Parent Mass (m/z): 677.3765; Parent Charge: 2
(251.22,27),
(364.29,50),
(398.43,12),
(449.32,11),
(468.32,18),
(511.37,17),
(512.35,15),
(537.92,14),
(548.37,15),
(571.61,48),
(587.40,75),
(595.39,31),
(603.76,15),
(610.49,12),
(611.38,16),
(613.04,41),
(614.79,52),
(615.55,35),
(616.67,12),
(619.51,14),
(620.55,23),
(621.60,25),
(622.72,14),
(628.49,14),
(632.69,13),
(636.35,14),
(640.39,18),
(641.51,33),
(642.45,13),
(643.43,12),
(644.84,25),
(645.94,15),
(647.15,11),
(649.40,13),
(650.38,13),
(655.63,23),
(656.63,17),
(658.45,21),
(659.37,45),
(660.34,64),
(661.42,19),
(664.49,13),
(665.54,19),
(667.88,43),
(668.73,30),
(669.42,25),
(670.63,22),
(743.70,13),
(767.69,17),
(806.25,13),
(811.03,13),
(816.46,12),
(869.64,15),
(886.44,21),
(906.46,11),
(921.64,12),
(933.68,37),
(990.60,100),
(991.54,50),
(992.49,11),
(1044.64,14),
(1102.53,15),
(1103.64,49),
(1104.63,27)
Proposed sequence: IHLPSPVTAQKY
Assignment confidence: firm, 99%
Also possible: n/a
Modified residues: none; Molecular formula: C63H100N16O17; Calculated monoisotopic mass: 1352.7452 Da; Share of listed intensity explained: 25%; Cleavages seen: 5 of 11; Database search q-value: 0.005; From protein: Elongation factor 2 (EEF2, P13639); Observed mass: 1352.738 Da; Cleavage: one end was not made by the enzyme; Order not fixed by the main ion series: I1-H2, P4-S5, P6-V7, T8-Q10, K11-Y12
Peak assignments: 251.22: b2 | 364.29: b3 | 548.37: b5 | 610.49: y5 | 667.88: parent-H2O++ | 990.60: y9 | 991.54: y9 M+1 | 1044.64: b10 | 1103.64: y10 | 1104.63: y10 M+1

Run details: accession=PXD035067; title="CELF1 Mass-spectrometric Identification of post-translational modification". The sample is from Homo sapiens. GFP-trap immunoprecipitation of GFP-CELF1, SDS-PAGE gel excision (50-120 kDa), trypsin or chymotrypsin digestion; nano-LC C18 45 min gradient, Orbitrap Fusion Lumos DDA top 30, CID ion trap MS/MS; Mascot search with phospho and GlyGly modifications. Conditions of this sample: strain: MCF-10A; material: cells, GFP-CELF1 immunoprecipitate gel band; genotype: overexpression of GFP-tagged wild-type CELF1; extract: chymotrypsin digest. Digested with chymotrypsin. The measurements used Orbitrap Fusion Lumos as the mass spectrometer and CID for fragmentation. Expect fragment mass errors of up to 0.5 m/z.